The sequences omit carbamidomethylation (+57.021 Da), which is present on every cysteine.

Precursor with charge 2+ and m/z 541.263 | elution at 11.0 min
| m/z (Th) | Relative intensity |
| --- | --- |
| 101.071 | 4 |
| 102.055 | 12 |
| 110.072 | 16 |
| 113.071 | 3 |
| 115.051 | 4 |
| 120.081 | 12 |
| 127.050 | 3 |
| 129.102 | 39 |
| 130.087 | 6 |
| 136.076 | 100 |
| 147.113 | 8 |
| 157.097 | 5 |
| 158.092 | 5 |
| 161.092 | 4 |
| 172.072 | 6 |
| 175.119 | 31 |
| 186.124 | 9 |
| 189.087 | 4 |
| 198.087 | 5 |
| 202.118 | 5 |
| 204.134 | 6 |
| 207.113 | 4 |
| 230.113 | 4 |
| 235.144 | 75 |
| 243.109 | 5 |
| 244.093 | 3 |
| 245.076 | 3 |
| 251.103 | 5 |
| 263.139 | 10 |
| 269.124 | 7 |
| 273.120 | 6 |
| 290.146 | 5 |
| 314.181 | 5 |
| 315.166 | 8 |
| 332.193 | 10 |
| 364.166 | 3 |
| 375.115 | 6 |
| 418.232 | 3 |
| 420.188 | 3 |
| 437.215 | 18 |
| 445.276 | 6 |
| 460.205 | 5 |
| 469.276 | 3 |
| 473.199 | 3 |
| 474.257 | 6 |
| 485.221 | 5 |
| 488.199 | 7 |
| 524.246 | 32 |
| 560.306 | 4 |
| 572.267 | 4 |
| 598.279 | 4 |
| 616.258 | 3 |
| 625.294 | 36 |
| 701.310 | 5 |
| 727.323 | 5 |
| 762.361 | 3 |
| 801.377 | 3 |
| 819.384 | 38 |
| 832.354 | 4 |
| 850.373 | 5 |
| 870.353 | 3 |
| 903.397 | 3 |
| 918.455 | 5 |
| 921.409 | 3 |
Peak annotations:
immonium Y	136.076
a(2)	235.144
y(1)-H2O	129.102
y(8)	819.384
y(3)	332.193
b(2)	263.139
y(2)-H2O	186.124
y(3)-NH3	315.166
y(1)	147.113
y(4)	445.276
y(2)	204.134
int(GSDD)	375.115
y(1)-NH3	130.087
y(3)-H2O	314.181
y(9)	918.455
int(VG)	157.097
y(5)	560.306
immonium Q	101.071
y(7)	762.361
y(8)-H2O	801.377
Proposed sequence: YVGSDDLQGK, very strong
PTMs: none; Theoretical neutral mass: 1080.5088 Da; Bonds covered: 8 of 9; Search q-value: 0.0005; From protein: Hydroxymethylglutaryl-CoA synthase (ERG13, P54839); Protein positions: 387-396

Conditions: The sample comes from Saccharomyces cerevisiae. Recorded for this sample: material: affinity-purified protein complexes from cell lysate; medium: YPD rich medium; time: grown to OD600 1.0; extract: anti-FLAG or IgG bead affinity purification, on-bead trypsin digest. Enzymatic digestion was performed using trypsin. Instrument: Q Exactive HF, HCD.